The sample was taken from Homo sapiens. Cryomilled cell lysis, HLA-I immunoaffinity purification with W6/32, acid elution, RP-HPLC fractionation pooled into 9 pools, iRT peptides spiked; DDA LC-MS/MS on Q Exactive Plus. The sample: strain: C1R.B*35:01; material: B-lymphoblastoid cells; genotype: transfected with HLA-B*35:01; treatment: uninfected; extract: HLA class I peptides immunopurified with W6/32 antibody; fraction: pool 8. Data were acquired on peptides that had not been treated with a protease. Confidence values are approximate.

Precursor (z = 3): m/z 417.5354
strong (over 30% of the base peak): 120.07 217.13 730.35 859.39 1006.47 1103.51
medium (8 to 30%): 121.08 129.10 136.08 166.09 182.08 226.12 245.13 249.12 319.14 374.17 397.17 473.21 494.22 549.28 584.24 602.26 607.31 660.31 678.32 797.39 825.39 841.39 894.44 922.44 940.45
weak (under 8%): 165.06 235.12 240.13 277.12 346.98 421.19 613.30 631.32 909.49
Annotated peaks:
* 136.08 = immonium Y
* 182.08 = y1
* 217.13 = a2
* 235.12 = int. PH
* 245.13 = b2
* 249.12 = int. FE-CO
* 277.12 = int. FE
* 319.14 = y2
* 374.17 = int. PFE
* 473.21 = y4
* 584.24 = y5-H2O
* 602.26 = y5
* 730.35 = y6
* 841.39 = y7-H2O
* 859.39 = y7
* 1006.47 = y8
* 1103.51 = y9
Peptide candidates:
  FPFEKEGPHY 99%
Formula: C61H79N13O16
Intensity explained: 61%
Cleavages seen: 8 of 9
Protein match: Large ribosomal subunit protein mL40 (MRPL40, Q9NQ50)
Location: 169-178
Taxon: Homo sapiens
Observed mass: 1249.584 Da